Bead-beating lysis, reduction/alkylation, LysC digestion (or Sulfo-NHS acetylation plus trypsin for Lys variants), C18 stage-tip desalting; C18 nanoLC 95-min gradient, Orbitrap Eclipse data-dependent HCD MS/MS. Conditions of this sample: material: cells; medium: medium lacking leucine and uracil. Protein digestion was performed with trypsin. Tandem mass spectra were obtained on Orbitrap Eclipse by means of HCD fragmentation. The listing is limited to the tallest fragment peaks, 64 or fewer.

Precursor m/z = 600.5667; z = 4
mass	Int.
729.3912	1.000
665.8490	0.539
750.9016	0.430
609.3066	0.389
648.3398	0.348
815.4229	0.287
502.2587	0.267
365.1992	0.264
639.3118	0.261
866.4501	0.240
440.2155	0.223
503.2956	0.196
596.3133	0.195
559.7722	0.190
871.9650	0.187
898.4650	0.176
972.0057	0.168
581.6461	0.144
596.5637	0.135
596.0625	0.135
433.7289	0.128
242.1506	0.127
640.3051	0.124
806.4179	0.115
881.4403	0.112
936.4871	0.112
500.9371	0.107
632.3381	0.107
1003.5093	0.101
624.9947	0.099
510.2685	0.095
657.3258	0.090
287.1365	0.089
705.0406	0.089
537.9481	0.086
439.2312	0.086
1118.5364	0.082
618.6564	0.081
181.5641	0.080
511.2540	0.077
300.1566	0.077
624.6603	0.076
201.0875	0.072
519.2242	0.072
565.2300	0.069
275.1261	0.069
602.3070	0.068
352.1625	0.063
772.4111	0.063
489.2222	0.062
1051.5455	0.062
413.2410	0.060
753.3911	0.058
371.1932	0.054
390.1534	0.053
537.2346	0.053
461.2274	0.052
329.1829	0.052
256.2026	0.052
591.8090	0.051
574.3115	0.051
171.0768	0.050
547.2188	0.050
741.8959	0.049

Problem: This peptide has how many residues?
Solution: 21 residues.

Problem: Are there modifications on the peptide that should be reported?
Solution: Yes, specifically acetylation on K4 and acetylation on K9.

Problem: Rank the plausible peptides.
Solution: QSAK(ac)AELEK(ac)LVDHHPEGLSAR (probable)

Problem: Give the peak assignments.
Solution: AE internal = 201.0875; AK(ac) internal = 242.1506; HH internal = 275.1261; b3 = 287.1365; EK(ac) internal = 300.1566; SAK(ac) internal = 329.1829; VDH internal = 352.1625; y7(2+) = 365.1992; K(ac)AE internal = 371.1932; DHH internal = 390.1534; LEK(ac) internal = 413.2410; y8(2+) = 433.7289; b4-18 = 439.2312; b4-17 = 440.2155; VDHH internal = 489.2222; y13(3+) = 500.9371; y9(2+) = 502.2587; y5 = 503.2956; b5-18 = 510.2685; b5-17 = 511.2540; y10(2+) = 559.7722; y15(3+) = 581.6461; prec-18(4+) = 596.0625; prec-17(4+) = 596.3133; prec-17(4+)+i = 596.5637; y11(2+) = 609.3066; y16(3+) = 624.6603; y16(3+)+i = 624.9947; y6 = 632.3381; b6-18 = 639.3118; y17(3+) = 648.3398; b6 = 657.3258; y12(2+) = 665.8490; y18(3+) = 705.0406; y7 = 729.3912; y13-18(2+) = 741.8959; y13(2+) = 750.9016; y14-18(2+) = 806.4179; y14(2+) = 815.4229; y8 = 866.4501; y15(2+) = 871.9650; b8-18 = 881.4403; y16(2+) = 936.4871; y17(2+) = 972.0057; y9 = 1003.5093; b9-18 = 1051.5455; y10 = 1118.5364